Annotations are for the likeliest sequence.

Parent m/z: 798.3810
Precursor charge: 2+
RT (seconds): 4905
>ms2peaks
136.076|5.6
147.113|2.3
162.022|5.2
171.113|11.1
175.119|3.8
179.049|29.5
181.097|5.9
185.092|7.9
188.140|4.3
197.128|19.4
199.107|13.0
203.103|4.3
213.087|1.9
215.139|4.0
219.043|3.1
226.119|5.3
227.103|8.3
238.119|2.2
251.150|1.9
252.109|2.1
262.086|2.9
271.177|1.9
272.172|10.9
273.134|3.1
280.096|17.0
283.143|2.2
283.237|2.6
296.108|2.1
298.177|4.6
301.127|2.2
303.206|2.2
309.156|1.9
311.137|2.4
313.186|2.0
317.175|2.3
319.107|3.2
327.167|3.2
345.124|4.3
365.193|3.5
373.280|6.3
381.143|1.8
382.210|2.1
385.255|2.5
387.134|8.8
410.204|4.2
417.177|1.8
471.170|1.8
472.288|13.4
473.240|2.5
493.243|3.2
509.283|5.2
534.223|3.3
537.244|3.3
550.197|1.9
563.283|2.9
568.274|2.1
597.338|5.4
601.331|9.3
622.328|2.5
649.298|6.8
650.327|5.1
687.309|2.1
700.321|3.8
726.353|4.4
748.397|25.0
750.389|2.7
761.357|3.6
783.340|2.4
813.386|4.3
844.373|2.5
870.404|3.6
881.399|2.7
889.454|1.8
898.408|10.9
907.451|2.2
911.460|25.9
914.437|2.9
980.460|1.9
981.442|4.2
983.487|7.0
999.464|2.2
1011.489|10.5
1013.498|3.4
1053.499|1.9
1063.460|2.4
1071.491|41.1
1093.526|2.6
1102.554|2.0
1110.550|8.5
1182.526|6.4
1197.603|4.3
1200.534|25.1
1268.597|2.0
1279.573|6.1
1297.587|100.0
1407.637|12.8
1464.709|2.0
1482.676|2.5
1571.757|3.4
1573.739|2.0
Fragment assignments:
136.076 imm. Y
171.113 b(2)
175.119 y(1)
199.107 internal-PE-28
226.119 internal-QP
227.103 internal-PE
271.177 a(3)
272.172 y(2)
283.143 internal-YF-28
298.177 internal-SLP
311.137 internal-YF
385.255 y(3)
387.134 internal-PEC[Carbamidomethyl]
471.170 internal-C[Carbamidomethyl]YF
472.288 y(4)
550.197 internal-PEC[Carbamidomethyl]Y
601.331 y(5)
649.298 y(10)^2
748.397 y(6)
911.460 y(7)
1071.491 y(8)
1182.526 y(9)-18
1200.534 y(9)
1279.573 y(10)-18
1297.587 y(10)
1407.637 y(11)-18
1482.676 y(12)
Candidate: LGQPEC[Carbamidomethyl]YFESLPR (confidence 99%)
Mass error: +1.5 ppm
Protein: kynurenine--oxoglutarate transaminase (g.38060, A0A1B6FZW8)
Location: 106-118
Measured neutral mass: 1594.747 Da
Order not shown by the fragments: none

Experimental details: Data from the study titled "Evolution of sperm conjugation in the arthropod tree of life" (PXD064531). Proteins were digested with trypsin. Mass spectrometer used: Orbitrap Fusion Lumos.